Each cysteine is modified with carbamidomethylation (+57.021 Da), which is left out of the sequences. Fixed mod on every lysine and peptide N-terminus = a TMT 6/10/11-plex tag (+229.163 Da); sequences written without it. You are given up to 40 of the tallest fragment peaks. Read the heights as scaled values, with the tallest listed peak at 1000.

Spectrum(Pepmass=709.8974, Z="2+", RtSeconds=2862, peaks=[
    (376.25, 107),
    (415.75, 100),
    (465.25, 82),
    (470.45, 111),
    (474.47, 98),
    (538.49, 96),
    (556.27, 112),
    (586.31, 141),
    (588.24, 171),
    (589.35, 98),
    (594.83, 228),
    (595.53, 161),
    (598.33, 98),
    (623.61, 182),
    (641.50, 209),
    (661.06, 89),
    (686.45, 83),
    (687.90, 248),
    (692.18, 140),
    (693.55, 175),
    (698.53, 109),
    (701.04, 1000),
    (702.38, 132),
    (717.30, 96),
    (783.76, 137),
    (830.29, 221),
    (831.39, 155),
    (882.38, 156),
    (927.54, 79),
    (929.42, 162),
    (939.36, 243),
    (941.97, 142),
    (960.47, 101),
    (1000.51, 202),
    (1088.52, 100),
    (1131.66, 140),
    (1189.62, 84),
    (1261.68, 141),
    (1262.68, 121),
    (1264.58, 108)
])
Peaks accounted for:
702.38  y6+
831.39  y7+
960.47  y8+
1088.52  y9+
588.24  b3+
717.30  b4+
830.29  b5+
929.42  b6+
1000.51  b7+
1131.66  b8+
701.04  precursor-H2O++
What it could be:
#1 TQEELVAMLR (prob. 0.99)
Chemical formula: C58[13C]4H108N15[15N]O19S
Theoretical neutral mass: 1417.7802 Da
Matched intensity: 39%
Bond coverage: 8 of 9
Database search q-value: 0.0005
Protein: Partitioning defective 3 homolog B (PARD3B, Q8TEW8)
Taxon: Homo sapiens
Neutral mass: 1417.780 Da

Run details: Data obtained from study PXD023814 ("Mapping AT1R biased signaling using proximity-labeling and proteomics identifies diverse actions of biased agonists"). The sample originates from Homo sapiens. Conditions of this sample: material: cells (streptavidin-enriched proximity-labeled proteins); genotype: doxycycline-inducible AT1R-APEX overexpression; extract: biotin-streptavidin enrichment; method: TMT multiplexed labeling, Orbitrap. Protease for the digest: trypsin. Peptide fragmentation: CID. Fragment masses are of low resolution, good to about 0.5 m/z.